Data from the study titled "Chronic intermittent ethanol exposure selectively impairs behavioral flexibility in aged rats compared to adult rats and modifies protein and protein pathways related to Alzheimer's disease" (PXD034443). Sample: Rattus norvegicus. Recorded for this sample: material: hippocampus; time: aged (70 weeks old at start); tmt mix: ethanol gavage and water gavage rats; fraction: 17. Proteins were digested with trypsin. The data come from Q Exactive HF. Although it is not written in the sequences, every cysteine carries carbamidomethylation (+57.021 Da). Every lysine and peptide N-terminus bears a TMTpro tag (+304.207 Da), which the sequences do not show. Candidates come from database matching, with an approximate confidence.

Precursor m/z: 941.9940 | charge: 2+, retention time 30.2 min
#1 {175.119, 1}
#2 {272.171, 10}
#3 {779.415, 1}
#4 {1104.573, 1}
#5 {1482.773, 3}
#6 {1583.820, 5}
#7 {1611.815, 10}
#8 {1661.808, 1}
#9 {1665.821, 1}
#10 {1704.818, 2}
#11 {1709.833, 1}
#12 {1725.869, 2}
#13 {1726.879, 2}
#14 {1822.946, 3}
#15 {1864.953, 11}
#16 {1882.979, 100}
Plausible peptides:
1. HQALQAEIAGHEPR, carrying a sodium ion in place of a proton (+21.982 Da) at an undetermined site 0.40
Observed mass: 1881.973 Da
Labelled peaks: {"precursor": 1882.979, "b12": 1611.815, "y2": 272.171, "a12": 1583.820, "b11": 1482.773, "y1": 175.119, "y7": 779.415, "b7": 1104.573}